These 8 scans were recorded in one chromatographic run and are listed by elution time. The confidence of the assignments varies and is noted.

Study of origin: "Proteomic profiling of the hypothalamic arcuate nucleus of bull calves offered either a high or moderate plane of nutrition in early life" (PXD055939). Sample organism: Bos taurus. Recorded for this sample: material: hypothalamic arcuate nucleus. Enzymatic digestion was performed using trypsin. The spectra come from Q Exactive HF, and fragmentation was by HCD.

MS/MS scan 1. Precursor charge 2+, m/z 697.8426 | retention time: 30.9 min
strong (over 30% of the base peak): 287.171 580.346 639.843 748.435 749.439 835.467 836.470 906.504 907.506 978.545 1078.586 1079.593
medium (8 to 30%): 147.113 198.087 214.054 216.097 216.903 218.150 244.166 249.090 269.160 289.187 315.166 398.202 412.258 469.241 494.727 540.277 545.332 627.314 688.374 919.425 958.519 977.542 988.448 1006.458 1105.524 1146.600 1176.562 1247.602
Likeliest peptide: TM(+15.99)STGQVEPTSLK
Match confidence: 90%
Bonds covered: 4 of 12 | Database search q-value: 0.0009 | From protein: G protein regulated inducer of neurite outgrowth 1 (GPRIN1, F1N748) | Protein positions: 368-380 | Observed mass: 1393.671 Da | Order not fixed by the main ion series: T1-M2, S3-T4, G5-E8, P9-L12
Identified fragments:
147.11 y1
249.09 b2
545.33 y5
958.52 y9
1146.60 y11

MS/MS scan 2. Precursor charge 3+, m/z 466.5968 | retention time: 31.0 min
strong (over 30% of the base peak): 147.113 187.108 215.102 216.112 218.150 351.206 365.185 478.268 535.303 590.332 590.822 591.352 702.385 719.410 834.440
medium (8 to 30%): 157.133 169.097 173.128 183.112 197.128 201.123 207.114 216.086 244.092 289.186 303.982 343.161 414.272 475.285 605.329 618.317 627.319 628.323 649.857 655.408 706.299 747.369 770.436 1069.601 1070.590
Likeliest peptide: VTQPLDREQIAK
Match confidence: 90%
Bonds covered: 5 of 11 | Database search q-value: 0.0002 | From protein: Cadherin-1 (CDH1, Q6R8F2) | Protein positions: 216-227 | Observed mass: 1396.769 Da | Order not fixed by the main ion series: P4-I10
Identified fragments:
147.11 y1
173.13 a2
183.11 b2-H2O
201.12 b2
218.15 y2
478.27 y8-NH3++
535.30 y9++
590.33 y10-H2O++
590.82 b10++
649.86 y11++
1069.60 y9
Likely also present: VDQIIM(+15.99)AK, 2+, precursor 467.26. Ions: b2 215.10, b3 343.16, y3 365.19, y5 591.35, y6 719.41, y7 834.44

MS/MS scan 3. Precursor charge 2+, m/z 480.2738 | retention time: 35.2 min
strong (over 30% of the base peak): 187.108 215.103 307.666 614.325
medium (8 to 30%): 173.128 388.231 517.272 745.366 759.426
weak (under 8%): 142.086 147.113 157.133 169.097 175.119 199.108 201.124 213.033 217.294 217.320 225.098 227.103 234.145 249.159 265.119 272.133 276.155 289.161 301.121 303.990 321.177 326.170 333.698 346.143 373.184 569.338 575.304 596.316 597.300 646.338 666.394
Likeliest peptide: TVLLQEEK
Match confidence: 90%
Bonds covered: 4 of 7 | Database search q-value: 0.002 | From protein: Protein YIPF (YIPF2, A7MB97) | Protein positions: 61-68 | Observed mass: 958.533 Da | Order not fixed by the main ion series: T1-V2, L4-E6
Identified fragments:
147.11 y1
173.13 a2
201.12 b2
276.16 y2
646.34 y5
759.43 y6
Likely also present: DVMPEVNR, 2+, precursor 480.23. Ions: y1 175.12, b2 215.10, y2 289.16, b3 346.14, y3 388.23, y4 517.27, y5 614.33, y6 745.37

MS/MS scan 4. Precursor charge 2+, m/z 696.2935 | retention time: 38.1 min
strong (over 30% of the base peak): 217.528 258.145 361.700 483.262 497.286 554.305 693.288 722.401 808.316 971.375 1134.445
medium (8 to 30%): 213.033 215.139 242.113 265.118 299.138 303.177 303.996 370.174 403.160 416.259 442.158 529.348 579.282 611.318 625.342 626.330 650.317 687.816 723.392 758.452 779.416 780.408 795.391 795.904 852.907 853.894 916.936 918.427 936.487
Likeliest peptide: SGIYYDPDC(+57.02)SSK
Match confidence: 90%
Bonds covered: 4 of 11 | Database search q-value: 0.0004 | Observed mass: 1390.572 Da | Order not fixed by the main ion series: S1-I3, P7-K12
Identified fragments:
258.15 b3
442.16 YYD internal
693.29 y6
808.32 y7
971.38 y8
1134.45 y9

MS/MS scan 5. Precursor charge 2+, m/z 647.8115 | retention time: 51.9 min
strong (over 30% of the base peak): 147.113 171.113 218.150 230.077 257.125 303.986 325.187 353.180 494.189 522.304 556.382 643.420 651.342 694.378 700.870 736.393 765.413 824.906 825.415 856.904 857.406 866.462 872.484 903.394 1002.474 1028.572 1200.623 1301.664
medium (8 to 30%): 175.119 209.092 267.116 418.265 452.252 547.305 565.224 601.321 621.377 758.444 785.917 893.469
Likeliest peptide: EPSDTAFESIAK
Match confidence: 99%
Bonds covered: 7 of 11 | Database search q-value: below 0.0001 | From protein: Oxidation resistance protein 1 (NCOA7, F1MP72) | Protein positions: 393-404 | Observed mass: 1293.608 Da | Order not fixed by the main ion series: E1-D4, S9-I10
Identified fragments:
147.11 y1
209.09 b2-H2O
218.15 y2
418.27 y4
547.31 y5
694.38 y6
765.41 y7
866.46 y8

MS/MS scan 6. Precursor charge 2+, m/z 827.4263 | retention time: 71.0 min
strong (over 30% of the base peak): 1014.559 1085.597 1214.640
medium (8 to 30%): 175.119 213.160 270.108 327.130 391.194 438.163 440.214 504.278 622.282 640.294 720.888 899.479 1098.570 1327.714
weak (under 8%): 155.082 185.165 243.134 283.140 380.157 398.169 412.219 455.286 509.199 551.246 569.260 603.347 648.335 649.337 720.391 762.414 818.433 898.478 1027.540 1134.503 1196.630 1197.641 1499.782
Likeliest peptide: GPGDLEAPSNLVLSER
Match confidence: 99%
Bonds covered: 9 of 15 | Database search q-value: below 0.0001 | From protein: Collagen alpha-1(XII) chain (COL12A1, F1N401) | Protein positions: 1381-1396 | Observed mass: 1652.838 Da | Order not fixed by the main ion series: G1-P2, G3-D4, P8-L11, S14-E15
Identified fragments:
155.08 b2
175.12 y1
185.17 LV-CO internal
213.16 LV internal
243.13 LE internal
270.11 PGD internal
327.13 b4
391.19 y3
412.22 a5
440.21 b5
504.28 y4
551.25 b6-H2O
569.26 b6
603.35 y5
622.28 b7-H2O
640.29 b7
1014.56 y9
1085.60 y10
1196.63 y11-H2O
1197.64 y11-H2O iso1
1214.64 y11
1327.71 y12
1499.78 y14

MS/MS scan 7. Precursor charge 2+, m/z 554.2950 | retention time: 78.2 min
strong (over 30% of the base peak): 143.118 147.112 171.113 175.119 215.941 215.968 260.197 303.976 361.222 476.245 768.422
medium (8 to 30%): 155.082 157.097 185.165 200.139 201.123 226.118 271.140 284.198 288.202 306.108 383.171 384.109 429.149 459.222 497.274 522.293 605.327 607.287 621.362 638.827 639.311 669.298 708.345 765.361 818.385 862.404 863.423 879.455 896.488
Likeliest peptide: NPQFVFDIK
Match confidence: 99%
Bonds covered: 7 of 8 | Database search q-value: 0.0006 | From protein: Plexin-C1 (PLXNC1, A0A3Q1LTZ7) | Protein positions: 1432-1440 | Observed mass: 1106.575 Da | Order not fixed by the main ion series: F6-D7
Identified fragments:
147.11 y1
260.20 y2
497.27 y8++
522.29 y4
621.36 y5
768.42 y6
879.46 y7-NH3
896.49 y7

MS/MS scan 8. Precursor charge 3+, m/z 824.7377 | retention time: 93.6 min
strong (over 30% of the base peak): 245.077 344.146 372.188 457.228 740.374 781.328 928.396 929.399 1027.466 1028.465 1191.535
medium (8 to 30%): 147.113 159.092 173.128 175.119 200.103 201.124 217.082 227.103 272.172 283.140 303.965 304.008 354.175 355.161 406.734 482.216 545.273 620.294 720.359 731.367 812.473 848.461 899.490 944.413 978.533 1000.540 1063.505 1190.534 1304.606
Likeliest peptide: EM(+15.99)YPKPFFETWTSPVVTPGSR
Match confidence: 60%
Not ruled out: other, 40%
Observed mass: 2471.191 Da
Identified fragments:
159.09 Imm-W
175.12 y1
200.10 y4-NH3++
406.73 y8++
899.49 y9
1000.54 y10